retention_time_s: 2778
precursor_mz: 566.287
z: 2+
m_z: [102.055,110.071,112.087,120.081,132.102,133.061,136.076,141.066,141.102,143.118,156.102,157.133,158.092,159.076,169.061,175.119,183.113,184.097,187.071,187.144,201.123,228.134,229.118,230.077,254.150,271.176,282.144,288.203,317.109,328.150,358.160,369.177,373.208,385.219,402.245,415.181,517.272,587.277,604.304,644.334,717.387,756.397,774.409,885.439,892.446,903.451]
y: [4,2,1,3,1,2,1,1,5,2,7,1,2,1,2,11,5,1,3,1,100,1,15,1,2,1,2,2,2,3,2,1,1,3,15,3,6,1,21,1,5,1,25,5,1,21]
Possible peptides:
1. DIEGLSDNLR	secure, 99%
Formula: C46H78N14O19 | Bonds covered: 8 of 9 | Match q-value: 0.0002 | Measured neutral mass: 1130.559 Da | Residues the ladder does not order: D1-I2
Peak assignments: 102.055 imm E, 112.087 imm R-NH3, 158.092 y1-NH3, 159.076 int EG-CO, 169.061 int EG-H2O, 175.119 y1, 187.071 int EG, 201.123 a2, 228.134 int NL, 229.118 b2, 230.077 int DN, 271.176 y2-NH3, 288.203 y2, 317.109 int SDN, 358.160 b3, 385.219 y3-NH3, 402.245 y3, 415.181 b4, 517.272 y4, 587.277 y5-NH3, 604.304 y5, 717.387 y6, 756.397 y7-H2O, 774.409 y7, 885.439 y8-H2O, 903.451 y8

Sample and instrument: Sample: Synechococcus elongatus PCC 7942 = FACHB-805. Sample conditions: strain: PCC 7942; material: isolated thylakoid membranes; genotype: wild type; medium: BG11; treatment: growth light (40 µmol photons m-2 s-1); time: 14 days. Proteolysis was carried out with trypsin. MS/MS acquired on Q Exactive.